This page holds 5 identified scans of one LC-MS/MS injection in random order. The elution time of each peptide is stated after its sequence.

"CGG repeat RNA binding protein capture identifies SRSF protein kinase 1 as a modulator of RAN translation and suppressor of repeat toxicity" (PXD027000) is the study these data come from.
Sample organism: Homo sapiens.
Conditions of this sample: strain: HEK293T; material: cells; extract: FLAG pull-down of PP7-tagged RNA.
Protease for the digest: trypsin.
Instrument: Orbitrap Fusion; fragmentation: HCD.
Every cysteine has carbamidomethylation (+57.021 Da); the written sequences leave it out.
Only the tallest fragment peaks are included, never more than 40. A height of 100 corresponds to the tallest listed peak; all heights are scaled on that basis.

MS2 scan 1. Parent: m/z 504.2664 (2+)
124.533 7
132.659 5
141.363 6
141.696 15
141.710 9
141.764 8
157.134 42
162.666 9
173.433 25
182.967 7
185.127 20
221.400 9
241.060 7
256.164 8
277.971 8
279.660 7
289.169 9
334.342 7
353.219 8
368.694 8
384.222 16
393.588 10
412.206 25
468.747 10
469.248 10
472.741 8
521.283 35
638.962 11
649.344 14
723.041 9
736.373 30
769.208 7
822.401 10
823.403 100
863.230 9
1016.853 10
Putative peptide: ALSSQHQAR[+10.0083] (almost certain, 99%)
Peak labels: {"157.134": "a2", "185.127": "b2", "256.164": "y2", "368.694": "y6++", "384.222": "y3", "412.206": "b8++", "468.747": "y8++", "469.248": "y8++ M+1", "521.283": "y4", "649.344": "y5", "736.373": "y6", "823.403": "b8"}
RT (min): 34.6

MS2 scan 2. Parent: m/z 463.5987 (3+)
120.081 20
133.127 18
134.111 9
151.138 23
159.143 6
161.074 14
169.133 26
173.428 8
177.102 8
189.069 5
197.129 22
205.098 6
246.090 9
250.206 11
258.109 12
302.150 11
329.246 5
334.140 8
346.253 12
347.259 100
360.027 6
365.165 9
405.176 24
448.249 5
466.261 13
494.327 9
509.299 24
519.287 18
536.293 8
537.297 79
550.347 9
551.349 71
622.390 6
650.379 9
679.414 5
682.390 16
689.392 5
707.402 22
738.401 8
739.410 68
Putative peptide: K[+4.0251]FGEAIGMGFPVK[+4.0251] (almost certain, 99%)
Peak labels: {"120.081": "imm. F", "133.127": "y1-H2O", "134.111": "y1-NH3", "151.138": "y1", "161.074": "internal-GM-CO", "169.133": "internal-PV-CO", "177.102": "internal-FG-CO", "189.069": "internal-GM", "197.129": "internal-PV", "205.098": "internal-FG", "246.090": "internal-GMG", "250.206": "y2", "258.109": "internal-GEA", "302.150": "internal-GFP", "329.246": "y3-H2O", "334.140": "internal-FGE", "347.259": "y3", "405.176": "internal-FGEA", "448.249": "b4-H2O", "466.261": "b4", "494.327": "y4", "509.299": "a5", "519.287": "b5-H2O", "537.297": "b5", "551.349": "y5", "622.390": "a6", "650.379": "b6", "682.390": "y6", "689.392": "b7-H2O", "707.402": "b7", "739.410": "y7"}
RT (min): 105.3

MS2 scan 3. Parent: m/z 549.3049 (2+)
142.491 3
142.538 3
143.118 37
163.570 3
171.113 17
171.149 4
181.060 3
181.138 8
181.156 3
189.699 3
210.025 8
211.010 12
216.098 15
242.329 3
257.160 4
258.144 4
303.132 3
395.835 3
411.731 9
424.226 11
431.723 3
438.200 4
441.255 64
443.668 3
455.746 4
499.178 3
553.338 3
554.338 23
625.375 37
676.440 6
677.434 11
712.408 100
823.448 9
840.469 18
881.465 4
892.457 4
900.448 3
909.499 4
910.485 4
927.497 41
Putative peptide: GLSQSALPYR[+6.0201] (almost certain, 99%)
Peak labels: {"143.118": "a2", "171.113": "b2", "181.138": "y1", "216.098": "internal-SQ", "258.144": "b3", "303.132": "internal-SQS", "411.731": "y7-H2O++", "424.226": "y3-NH3", "441.255": "y3", "554.338": "y4", "625.375": "y5", "712.408": "y6", "840.469": "y7", "900.448": "b9-NH3", "927.497": "y8"}
RT (min): 81.4

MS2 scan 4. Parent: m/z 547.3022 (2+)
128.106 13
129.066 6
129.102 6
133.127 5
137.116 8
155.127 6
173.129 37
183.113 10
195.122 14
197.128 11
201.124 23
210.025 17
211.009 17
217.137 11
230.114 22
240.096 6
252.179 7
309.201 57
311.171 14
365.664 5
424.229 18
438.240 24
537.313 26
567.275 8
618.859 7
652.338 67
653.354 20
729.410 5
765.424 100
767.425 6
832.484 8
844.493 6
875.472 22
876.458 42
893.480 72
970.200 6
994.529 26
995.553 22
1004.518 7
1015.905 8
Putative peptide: VTQLDLDGPK[+8.0142] (almost certain, 99%)
Peak labels: {"137.116": "y1-H2O", "155.127": "y1", "173.129": "a2", "183.113": "b2-H2O", "201.124": "b2", "230.114": "internal-TQ", "252.179": "y2", "309.201": "y3", "311.171": "b3-H2O", "424.229": "y4", "438.240": "y8-H2O++", "537.313": "y5", "652.338": "y6", "653.354": "b6-NH3", "765.424": "y7", "875.472": "y8-H2O", "876.458": "y8-NH3", "893.480": "y8", "994.529": "y9"}
RT (min): 81.9

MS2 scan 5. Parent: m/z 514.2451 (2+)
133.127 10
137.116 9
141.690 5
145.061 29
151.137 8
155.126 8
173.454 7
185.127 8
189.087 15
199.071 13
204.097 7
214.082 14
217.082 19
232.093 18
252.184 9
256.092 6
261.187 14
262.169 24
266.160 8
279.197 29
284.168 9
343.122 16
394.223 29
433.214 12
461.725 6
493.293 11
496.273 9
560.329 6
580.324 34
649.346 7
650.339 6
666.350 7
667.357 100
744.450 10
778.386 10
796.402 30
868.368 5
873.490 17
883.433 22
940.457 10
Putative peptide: SGSESSVDQK[+4.0251] (almost certain, 99%)
Peak labels: {"133.127": "y1-H2O", "145.061": "b2", "151.137": "y1", "189.087": "internal-SE-CO", "199.071": "internal-SE-H2O", "204.097": "a3", "214.082": "b3-H2O", "217.082": "internal-SE", "232.093": "b3", "261.187": "y2-H2O", "262.169": "y2-NH3", "279.197": "y2", "343.122": "b4-H2O", "394.223": "y3", "433.214": "y8-H2O++", "461.725": "y9-H2O++", "493.293": "y4", "580.324": "y5", "649.346": "y6-H2O", "667.357": "y6", "778.386": "y7-H2O", "796.402": "y7", "883.433": "y8", "940.457": "y9"}
RT (min): 33.7